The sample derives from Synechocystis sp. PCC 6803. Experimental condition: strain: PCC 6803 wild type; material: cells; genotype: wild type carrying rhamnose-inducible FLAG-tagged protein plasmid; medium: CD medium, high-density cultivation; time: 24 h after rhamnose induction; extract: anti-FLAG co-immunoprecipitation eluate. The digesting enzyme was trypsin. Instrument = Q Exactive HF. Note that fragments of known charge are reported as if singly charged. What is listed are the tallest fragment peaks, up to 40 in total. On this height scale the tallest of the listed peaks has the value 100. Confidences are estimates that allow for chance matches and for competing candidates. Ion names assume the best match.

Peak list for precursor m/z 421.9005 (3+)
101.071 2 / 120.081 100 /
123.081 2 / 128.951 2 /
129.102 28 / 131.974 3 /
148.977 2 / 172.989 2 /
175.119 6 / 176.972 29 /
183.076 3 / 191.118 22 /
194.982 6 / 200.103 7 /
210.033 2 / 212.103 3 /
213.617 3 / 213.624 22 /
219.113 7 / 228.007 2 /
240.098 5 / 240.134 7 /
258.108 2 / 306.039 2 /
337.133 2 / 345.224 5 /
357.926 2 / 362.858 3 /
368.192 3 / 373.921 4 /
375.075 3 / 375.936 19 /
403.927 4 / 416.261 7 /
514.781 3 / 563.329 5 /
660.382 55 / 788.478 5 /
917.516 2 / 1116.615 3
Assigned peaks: 101.071 = Imm-Q, 120.081 = Imm-F, 175.119 = y1, 191.118 = a2, 200.103 = internal AQ, 219.113 = b2, 240.098 = internal QE-H2O, 258.108 = internal QE, 345.224 = y3, 416.261 = y4, 514.781 = y9-NH3++, 563.329 = y5, 660.382 = y6, 788.478 = y7, 917.516 = y8, 1116.615 = y10
Match: FAQEKPFAGIR (99%)
Mods: none
Chemical formula: C59H90N16O15
Error: +2.0 ppm
Cleavages seen: 9 of 10
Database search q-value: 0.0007
Protein match: Adenosylhomocysteinase (ahcY, P74008)
Organism: Synechocystis sp.
Stretches of unproven order: G9-I10